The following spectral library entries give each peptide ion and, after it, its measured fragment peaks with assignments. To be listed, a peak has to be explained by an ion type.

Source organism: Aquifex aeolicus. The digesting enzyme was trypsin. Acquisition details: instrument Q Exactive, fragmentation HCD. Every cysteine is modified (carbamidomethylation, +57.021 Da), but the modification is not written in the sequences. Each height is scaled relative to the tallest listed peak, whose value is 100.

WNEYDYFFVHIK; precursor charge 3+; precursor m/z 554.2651
159.092 100 W immonium
260.197 18 y(2)
284.103 29 b(2)-NH3
301.130 22 b(2)
322.200 12 y(5)++
350.218 15 VHI internal
384.203 49 FVH internal
397.256 56 y(3)
413.146 20 b(3)-NH3
496.325 44 y(4)
531.274 14 FFVH internal
643.393 94 y(5)
691.235 39 b(5)-NH3
708.255 11 b(5)
790.460 51 y(6)
953.526 13 y(7)
1068.549 18 y(8)
Estimated probability: 0.99

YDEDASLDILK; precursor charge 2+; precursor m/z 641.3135
201.123 11 SL internal
217.081 10 DE-CO internal
245.076 28 DE internal
251.103 85 a(2)
260.197 33 y(2)
279.097 100 b(2)
316.149 14 SLD internal
342.200 7 LDI internal
360.104 21 DED internal
373.281 21 y(3)
387.187 11 DASL internal
408.139 14 b(3)
429.236 11 y(8)-NH3++
431.143 9 DEDA internal
488.307 33 y(4)
523.168 8 b(4)
601.390 23 y(5)
688.424 64 y(6)
759.461 61 y(7)
874.487 64 y(8)
985.521 18 y(9)-H2O
1003.531 79 y(9)
1100.545 8 y(10)-H2O
1118.558 77 y(10)
Estimated probability: 0.99

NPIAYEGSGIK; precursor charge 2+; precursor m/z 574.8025
183.149 22 PI-CO internal
184.108 11 a(2)
195.076 10 b(2)-NH3
211.144 8 PI internal
212.103 12 b(2)
260.197 5 y(2)
282.181 6 PIA internal
307.176 11 b(3)-H2O
308.159 28 b(3)-NH3
317.217 8 y(3)
325.187 25 b(3)
379.197 8 b(4)-NH3
396.226 6 b(4)
404.251 5 y(4)
461.272 23 y(5)
517.779 12 y(10)++
565.794 8 precursor-H2O++
572.303 7 y(6)-H2O
590.314 33 y(6)
753.377 51 y(7)
806.400 7 y(8)-H2O
824.413 100 y(8)
937.498 28 y(9)
Estimated probability: 0.99